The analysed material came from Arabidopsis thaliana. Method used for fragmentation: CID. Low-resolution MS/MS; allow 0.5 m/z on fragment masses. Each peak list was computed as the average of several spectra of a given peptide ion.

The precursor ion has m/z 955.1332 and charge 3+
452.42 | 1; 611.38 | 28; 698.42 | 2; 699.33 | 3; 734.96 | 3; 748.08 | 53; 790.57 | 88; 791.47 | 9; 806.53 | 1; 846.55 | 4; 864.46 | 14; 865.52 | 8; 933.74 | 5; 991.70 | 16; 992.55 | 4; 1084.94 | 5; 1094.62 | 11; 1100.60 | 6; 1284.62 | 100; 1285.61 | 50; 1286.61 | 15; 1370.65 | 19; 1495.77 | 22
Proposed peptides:
1) (+144.10)-HTIDPSSPDFQPIPSFEEC(+57.02)FPK(+144.10)	90%
Mods: an iTRAQ 4-plex tag on the N-terminus, carbamidomethylation on C19 and an iTRAQ 4-plex tag on K22; Share of listed intensity explained: 82%; Protein's organism: Arabidopsis thaliana
Fragment annotation: [(611.38, "b4"), (699.33, "y10++"), (748.08, "y11++"), (790.57, "b13++"), (864.46, "b7-H2O"), (865.52, "b7-H2O M+1"), (991.70, "y15++"), (1084.94, "b18++"), (1094.62, "b9"), (1100.60, "y7"), (1284.62, "y9"), (1285.61, "y9 M+1")]